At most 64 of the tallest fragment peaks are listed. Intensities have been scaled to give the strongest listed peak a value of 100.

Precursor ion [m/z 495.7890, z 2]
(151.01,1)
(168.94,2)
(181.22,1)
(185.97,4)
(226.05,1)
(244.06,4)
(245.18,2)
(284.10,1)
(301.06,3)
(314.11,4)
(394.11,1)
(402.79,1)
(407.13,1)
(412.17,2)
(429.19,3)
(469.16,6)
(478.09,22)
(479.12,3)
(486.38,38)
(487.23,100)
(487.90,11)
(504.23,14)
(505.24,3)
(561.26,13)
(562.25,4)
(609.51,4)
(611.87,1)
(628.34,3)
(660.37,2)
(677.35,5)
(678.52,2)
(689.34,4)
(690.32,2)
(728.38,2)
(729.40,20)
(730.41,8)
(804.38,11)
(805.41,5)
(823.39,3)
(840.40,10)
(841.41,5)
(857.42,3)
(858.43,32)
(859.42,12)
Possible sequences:
- K(+4)ETSNLYK(+4), probability 0.99
PTMs: a SILAC label on K1 and a SILAC label on K8
Chemical formula: C43H63[2H]8N11O15
Explained intensity: 54%
Cleavages seen: 5 of 7
Observed mass: 989.563 Da
Fragment ions: 244.06: b2-H2O, 314.11: y2, 487.23: precursor-H2O^2, 628.34: y5, 660.37: b6-NH3, 677.35: b6, 678.52: b6 13C, 729.40: y6, 730.41: y6 13C, 823.39: b7-NH3, 840.40: b7, 858.43: y7, 859.42: y7 13C

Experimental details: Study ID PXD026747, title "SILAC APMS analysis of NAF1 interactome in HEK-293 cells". This sample is of Homo sapiens origin. Experimental condition: strain: Flp-In T-REx 293; material: cells; time: 3 h induction. Proteins were proteolysed with trypsin. Acquisition was done on LTQ Orbitrap Elite. Fragment masses are of low resolution, good to about 0.5 m/z.